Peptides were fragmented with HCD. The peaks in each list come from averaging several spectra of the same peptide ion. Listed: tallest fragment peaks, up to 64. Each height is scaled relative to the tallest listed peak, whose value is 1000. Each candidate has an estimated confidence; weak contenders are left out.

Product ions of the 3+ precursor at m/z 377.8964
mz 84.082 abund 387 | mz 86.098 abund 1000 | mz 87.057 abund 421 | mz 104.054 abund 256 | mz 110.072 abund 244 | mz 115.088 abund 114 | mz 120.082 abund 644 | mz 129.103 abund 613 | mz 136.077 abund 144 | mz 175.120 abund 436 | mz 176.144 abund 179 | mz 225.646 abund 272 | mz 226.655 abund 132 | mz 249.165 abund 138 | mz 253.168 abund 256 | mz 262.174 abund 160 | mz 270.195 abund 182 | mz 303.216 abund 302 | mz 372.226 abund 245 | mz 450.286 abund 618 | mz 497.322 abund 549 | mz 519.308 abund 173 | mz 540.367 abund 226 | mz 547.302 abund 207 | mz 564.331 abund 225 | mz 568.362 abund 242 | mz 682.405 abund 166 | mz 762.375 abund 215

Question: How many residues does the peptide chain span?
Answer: It contains 9 residues.

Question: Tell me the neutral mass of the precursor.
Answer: The value is 1130.667 Da, the product of (m/z − 1.00728) and 3.

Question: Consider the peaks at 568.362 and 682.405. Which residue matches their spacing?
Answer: Measured gap 114.043 versus residue mass 114.043: a match to asparagine (N).

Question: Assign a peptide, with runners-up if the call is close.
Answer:
  LRINANFKR (very high, 99%)

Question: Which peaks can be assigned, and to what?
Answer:
immonium K-NH3 84.08
immonium L/I 86.10
immonium N 87.06
immonium F 120.08
y1 175.12
y3++ 225.65
b4++ 249.17
b2-NH3 253.17
b2 270.20
y2 303.22
prec-NH3+++ 372.23
y3 450.29
b4 497.32
a5 540.37
y4-NH3 547.30
y4 564.33
b5 568.36
b6 682.41

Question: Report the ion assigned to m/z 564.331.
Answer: m/z 564.331 is assigned as y4, that is, the last 4 residues (NFKR), charge 1+.